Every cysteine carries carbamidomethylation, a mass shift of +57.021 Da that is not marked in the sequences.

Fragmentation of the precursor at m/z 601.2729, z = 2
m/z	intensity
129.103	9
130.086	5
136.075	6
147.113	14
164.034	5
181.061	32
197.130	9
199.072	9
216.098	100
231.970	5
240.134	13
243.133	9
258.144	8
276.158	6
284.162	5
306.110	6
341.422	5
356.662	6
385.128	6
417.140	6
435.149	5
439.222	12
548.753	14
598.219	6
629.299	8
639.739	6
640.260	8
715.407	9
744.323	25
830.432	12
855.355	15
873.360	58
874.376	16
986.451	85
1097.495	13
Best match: SQIESW[Dioxidation]YEK
Assignment confidence: 0.90
Other possibilities: none found
Formula: C53H76N12O20; Monoisotopic mass: 1200.5299 Da; Mass error: +1.1 ppm; Species: Hypsibius exemplaris; Measured neutral mass: 1200.531 Da
Peak identities:
  147.11 y1
  276.16 y2
  439.22 y3
  744.32 y5
  873.36 y6
  986.45 y7
  216.10 b2
  129.10 y1-H2O
  130.09 y1-NH3
  258.14 y2-H2O
  640.26 y4-NH3
  855.36 y6-H2O
  1097.50 y8-NH3
  548.75 y8-H2O 2+
  199.07 b2-NH3
  243.13 internal-IE
  306.11 internal-SW[Dioxidation]
  417.14 internal-ESW[Dioxidation]-H2O
  435.15 internal-ESW[Dioxidation]
  598.22 internal-ESW[Dioxidation]Y
  136.08 Y immonium

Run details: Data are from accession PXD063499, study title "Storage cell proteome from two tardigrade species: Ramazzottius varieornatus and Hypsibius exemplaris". Species in the dataset: Ramazzottius varieornatus and Hypsibius exemplaris. Two tardigrade species with different desiccation tolerance were compared by proteomics of their isolated storage cells, aiming to identify protein differences that could explain the tolerance disparity. Storage cells were isolated from starved adult animals of each species. Sample details: material: storage cells; treatment: starved 48 h. Cleavage enzyme: trypsin. Fragmentation was carried out by HCD, with Orbitrap Exploris 480 as the instrument.